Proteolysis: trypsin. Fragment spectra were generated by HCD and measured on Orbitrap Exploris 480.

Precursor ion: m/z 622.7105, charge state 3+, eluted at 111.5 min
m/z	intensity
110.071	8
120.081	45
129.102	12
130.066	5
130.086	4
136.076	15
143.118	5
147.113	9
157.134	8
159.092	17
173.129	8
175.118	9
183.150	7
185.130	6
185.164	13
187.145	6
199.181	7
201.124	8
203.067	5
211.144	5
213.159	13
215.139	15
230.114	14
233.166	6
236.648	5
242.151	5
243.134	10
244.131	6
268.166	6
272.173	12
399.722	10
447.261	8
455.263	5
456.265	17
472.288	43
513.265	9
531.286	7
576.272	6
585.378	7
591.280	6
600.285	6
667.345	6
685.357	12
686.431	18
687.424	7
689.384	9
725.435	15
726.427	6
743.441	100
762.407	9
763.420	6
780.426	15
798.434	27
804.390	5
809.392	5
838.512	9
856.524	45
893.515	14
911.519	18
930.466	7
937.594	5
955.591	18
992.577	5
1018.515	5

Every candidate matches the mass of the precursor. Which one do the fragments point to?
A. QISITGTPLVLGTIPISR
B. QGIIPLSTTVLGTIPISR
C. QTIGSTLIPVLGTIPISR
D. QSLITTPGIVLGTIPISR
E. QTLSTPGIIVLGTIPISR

Answer: E
Matching b and y ions: 11 for A, 9 for B, 10 for C, 10 for D and 13 for E.

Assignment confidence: 99%
Annotated peaks: 173.129: internal-LS-28, 175.118: y1, 183.150: internal-IP-28, 185.164: internal-IV-28, 187.145: internal-TL-28, 201.124: internal-LS, 211.144: internal-IP, 213.159: internal-IV, 215.139: internal-TL, 230.114: b2, 236.648: y4^2, 268.166: internal-PGI, 455.263: y4-17, 472.288: y4, 513.265: b5-18, 531.286: b5, 585.378: y5, 667.345: b7-18, 685.357: b7, 686.431: y6, 725.435: y7-18, 743.441: y7, 780.426: b8-18, 798.434: b8, 838.512: y8-18, 856.524: y8, 893.515: b9-18, 911.519: b9, 937.594: y9-18, 955.591: y9, 992.577: b10-18